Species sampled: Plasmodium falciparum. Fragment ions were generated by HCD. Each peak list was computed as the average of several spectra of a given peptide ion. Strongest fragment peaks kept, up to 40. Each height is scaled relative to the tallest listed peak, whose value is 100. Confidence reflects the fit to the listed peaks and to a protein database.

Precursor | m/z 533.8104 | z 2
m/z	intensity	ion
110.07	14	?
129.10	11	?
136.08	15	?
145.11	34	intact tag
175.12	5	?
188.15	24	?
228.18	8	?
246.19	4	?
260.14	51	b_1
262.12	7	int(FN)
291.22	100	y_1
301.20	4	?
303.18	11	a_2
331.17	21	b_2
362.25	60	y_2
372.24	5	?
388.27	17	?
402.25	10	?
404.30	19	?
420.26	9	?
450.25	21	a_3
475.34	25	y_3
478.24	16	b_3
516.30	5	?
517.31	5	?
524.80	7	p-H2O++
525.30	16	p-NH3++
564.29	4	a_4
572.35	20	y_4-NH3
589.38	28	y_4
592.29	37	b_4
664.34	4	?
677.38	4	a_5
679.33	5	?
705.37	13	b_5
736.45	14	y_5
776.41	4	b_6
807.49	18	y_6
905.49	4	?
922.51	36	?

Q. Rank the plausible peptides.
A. (+144.10)-DAFNLAK(+144.10)
ID confidence: 0.99

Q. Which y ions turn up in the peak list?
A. y1, y2, y3, y4, y5 and y6.

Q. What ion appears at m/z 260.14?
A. Ion b_1 is the peak at m/z 260.14: the first residue (D), charge 1+.

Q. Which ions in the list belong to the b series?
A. b1, b2, b3, b4, b5 and b6.